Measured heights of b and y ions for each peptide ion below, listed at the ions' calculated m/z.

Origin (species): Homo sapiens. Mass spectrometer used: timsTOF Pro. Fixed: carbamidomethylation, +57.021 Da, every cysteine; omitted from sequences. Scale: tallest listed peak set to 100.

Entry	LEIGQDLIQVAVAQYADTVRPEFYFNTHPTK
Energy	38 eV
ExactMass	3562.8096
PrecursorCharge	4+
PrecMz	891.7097
m/z                   Relative intensity    assignment
=================================================================
243.134               100                   b2
541.298               48                    b5
656.325               59                    b6
769.409               36                    b7
844.431               87                    y7
882.493               27                    b8
926.455               91                    y15^2
961.973               81                    y16^2
1007.495              55                    y8
1010.552              78                    b9
1043.505              43                    y17^2
1107.534              61                    y18^2
1143.053              77                    y19^2
1180.657              33                    b11
1192.587              85                    y20^2
1228.106              38                    y21^2
1341.669              56                    y23^2
$$$$

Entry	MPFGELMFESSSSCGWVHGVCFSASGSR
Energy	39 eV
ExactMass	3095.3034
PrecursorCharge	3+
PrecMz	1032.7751
m/z                   Relative intensity    assignment
=================================================================
433.190               51                    b4
562.233               32                    b5
675.317               58                    b6
806.358               41                    b7
871.373               47                    y8
920.896               34                    y17^2
964.412               56                    y18^2
1007.928              100                   y19^2
1027.463              37                    y10
1072.450              72                    y20^2
1145.984              94                    y21^2
1164.521              8                     y11
1211.504              63                    y22^2
1256.533              32                    b11
1268.046              19                    y23^2
$$$$

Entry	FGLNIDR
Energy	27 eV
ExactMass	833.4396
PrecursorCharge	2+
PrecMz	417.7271
m/z                   Relative intensity    assignment
=================================================================
290.146               24                    y2
403.230               14                    y3
517.273               83                    y4
630.357               29                    y5
687.378               100                   y6
$$$$

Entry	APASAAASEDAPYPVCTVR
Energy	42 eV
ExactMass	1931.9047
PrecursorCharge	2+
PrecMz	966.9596
m/z                   Relative intensity    assignment
=================================================================
398.203               98                    b5
627.310               50                    b8
731.387               35                    y6
871.379               70                    b10
942.416               100                   b11
991.503               78                    y8
1062.540              95                    y9
1464.679              97                    y13
$$$$

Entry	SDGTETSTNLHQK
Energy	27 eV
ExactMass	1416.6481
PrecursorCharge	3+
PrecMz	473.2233
m/z                   Relative intensity    assignment
=================================================================
275.171               78                    y2
412.230               66                    y3
414.222               91                    y7^2
464.746               72                    y8^2
525.314               34                    y4
529.267               75                    y9^2
591.226               57                    b6
608.302               75                    y11^2
639.357               69                    y5
740.405               100                   y6
827.437               48                    y7
928.485               36                    y8
1057.527              59                    y9
$$$$

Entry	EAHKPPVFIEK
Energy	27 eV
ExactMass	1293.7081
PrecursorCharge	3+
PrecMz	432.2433
m/z                   Relative intensity    assignment
=================================================================
276.155               66                    y2
338.146               94                    b3
366.718               79                    y6^2
380.211               82                    b7^2
389.239               100                   y3
466.241               97                    b4
510.287               67                    b9^2
536.308               98                    y4
635.376               46                    y5
732.429               96                    y6
829.482               85                    y7
906.483               54                    b8
$$$$